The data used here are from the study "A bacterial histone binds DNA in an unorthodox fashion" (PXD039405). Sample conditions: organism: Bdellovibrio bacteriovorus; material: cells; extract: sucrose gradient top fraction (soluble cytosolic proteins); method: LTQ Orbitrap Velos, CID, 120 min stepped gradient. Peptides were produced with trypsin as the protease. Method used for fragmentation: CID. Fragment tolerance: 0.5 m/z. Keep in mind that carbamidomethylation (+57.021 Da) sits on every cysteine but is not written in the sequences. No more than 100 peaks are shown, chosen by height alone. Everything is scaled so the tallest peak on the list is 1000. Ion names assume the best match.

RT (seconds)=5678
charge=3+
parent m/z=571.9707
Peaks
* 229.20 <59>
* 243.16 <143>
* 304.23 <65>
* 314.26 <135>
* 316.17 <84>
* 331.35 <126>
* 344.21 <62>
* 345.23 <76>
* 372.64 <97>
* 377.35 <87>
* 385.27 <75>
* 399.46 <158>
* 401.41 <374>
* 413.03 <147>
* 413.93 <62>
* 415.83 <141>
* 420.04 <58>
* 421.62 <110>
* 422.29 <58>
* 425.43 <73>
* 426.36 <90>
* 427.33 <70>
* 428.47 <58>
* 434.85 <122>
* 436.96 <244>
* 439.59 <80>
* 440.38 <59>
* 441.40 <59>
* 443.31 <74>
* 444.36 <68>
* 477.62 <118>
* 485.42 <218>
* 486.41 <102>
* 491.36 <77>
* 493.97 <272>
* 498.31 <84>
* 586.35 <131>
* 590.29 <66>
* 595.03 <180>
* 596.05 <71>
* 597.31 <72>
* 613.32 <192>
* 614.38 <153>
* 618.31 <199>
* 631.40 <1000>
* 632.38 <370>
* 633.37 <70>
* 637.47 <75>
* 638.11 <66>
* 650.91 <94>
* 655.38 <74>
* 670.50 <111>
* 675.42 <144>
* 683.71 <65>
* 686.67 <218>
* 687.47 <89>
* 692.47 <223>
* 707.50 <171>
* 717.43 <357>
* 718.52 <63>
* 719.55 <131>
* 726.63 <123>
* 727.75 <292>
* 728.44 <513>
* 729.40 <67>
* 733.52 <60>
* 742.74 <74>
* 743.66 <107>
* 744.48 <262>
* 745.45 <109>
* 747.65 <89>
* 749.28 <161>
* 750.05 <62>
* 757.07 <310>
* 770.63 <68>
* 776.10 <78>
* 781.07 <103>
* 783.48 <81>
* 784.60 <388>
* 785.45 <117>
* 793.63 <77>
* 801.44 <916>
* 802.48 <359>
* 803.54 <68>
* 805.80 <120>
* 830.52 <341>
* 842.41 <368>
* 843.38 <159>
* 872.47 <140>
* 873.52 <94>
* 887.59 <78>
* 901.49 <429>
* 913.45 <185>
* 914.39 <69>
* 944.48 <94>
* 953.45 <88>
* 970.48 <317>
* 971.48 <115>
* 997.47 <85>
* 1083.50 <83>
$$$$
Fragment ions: y3 +ALK 331.35; y5 +YH 631.40; y5^2 316.17; y6 +L 744.48; y7 +G 801.44; y7^2 401.41; y8 +A 872.47; y8^2 436.96; y9^2 +N 493.97; y13^2 743.66; b2 +DL 229.20; b3 +R 385.27; b4 +L 498.31; b5 +D 613.32; b7 +DN 842.41; b7^2 421.62; b8 +A 913.45; b9 +G 970.48; b10 +L 1083.50; b12^2 +YH 692.47; b14^2 +AL 784.60; y2-NH3 243.16; y3-NH3 314.26; y5 iso1 632.38; y6 iso1 745.45; y7 iso1 802.48; b7 iso1 843.38; y8 iso1 873.52; b8 iso1 914.39; b9 iso1 971.48
Peptide matches:
- DLRLDDNAGLYHALK - 0.99
Elemental formula: C75H120N22O24
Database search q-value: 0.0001
Observed mass: 1712.890 Da
Order not fixed by the main ion series: D1-L2, Y11-H12, A13-L14